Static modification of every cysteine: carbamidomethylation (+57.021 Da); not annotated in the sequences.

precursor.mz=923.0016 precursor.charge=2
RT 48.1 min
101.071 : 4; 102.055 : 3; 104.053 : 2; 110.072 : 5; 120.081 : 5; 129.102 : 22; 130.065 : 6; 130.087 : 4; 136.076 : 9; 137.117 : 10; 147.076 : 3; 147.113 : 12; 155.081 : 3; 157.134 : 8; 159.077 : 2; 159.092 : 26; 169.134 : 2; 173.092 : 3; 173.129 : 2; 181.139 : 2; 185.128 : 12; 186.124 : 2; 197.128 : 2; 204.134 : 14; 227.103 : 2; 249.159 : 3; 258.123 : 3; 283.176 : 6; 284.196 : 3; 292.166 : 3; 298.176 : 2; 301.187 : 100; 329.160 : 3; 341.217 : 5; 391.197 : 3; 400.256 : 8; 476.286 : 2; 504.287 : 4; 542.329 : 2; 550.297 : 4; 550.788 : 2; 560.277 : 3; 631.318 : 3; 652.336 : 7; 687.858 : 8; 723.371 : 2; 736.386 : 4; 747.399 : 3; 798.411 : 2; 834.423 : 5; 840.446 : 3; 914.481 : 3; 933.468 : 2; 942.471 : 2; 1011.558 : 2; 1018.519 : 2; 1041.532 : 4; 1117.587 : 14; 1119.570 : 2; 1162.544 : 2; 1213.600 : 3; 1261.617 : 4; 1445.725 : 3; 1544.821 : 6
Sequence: AIVGYKDSPSVWAAVPGK (confident)
Chemical formula: C86H133N21O24; From protein: Profilin-1 (PFN1, P07737); Protein positions: 21-38; Protein's organism: Homo sapiens; Neutral mass: 1843.989 Da; Stretches of unproven order: A1-I2, P9-S10
Ion assignments: 301.187 y3, 159.092 Imm-W, 129.102 y1-H2O, 204.134 y2, 1117.587 b11, 185.128 b2, 147.113 y1, 136.076 Imm-Y, 687.858 b13 2+, 400.256 y4, 157.134 a2, 652.336 b12 2+, 1544.821 b15, 283.176 y3-H2O, 341.217 b4, 834.423 b8, 504.287 b5, 550.297 b11-H2O 2+, 130.087 y1-NH3, 292.166 internal YK, 329.160 internal WAA, 258.123 internal WA, 1445.725 b14, 747.399 b7, 284.196 b3, 1213.600 y12, 155.081 internal PG, 914.481 p-NH3 2+, 476.286 a5, 542.329 y6, 550.788 b11-NH3 2+, 723.371 b14 2+, 186.124 y2-H2O, 1011.558 y10, 197.128 internal VP, 1018.519 b10, 169.134 internal VP-CO

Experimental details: In terms of species, the sample is from Homo sapiens. Experimental condition: strain: MCF-7; material: cell lysate; method: SILAC, Q Exactive; silac pair: MCF-7 vs MCF-7 control. Fragmentation was done with HCD.